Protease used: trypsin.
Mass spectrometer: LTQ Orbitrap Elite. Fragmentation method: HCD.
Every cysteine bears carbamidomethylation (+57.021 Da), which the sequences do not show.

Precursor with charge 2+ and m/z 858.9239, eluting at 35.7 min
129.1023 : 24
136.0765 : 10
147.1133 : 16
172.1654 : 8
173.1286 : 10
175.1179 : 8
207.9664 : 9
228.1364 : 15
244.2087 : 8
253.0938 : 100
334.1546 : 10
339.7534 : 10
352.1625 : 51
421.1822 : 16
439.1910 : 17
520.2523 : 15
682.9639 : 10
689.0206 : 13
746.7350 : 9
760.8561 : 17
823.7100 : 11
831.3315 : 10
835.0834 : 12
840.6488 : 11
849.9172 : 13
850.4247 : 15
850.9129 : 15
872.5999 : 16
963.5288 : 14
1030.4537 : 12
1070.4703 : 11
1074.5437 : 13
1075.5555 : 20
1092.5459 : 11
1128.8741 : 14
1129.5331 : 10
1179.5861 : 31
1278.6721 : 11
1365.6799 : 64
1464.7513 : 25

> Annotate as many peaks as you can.
y1-H2O = 129.10; y1 = 147.11; b2 = 253.09; b3-H2O = 334.15; b3 = 352.16; b4-H2O = 421.18; b4 = 439.19; b5-H2O = 520.25; precursor-H2O^2+ = 849.92; precursor-NH3^2+ = 850.42; y8 = 963.53; b9 = 1030.45; y9-H2O = 1074.54; y9 = 1092.55; y10 = 1179.59; y11 = 1278.67; y12 = 1365.68; y13 = 1464.75

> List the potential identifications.
DHVSVSEFEGQEILK
Match confidence: almost certain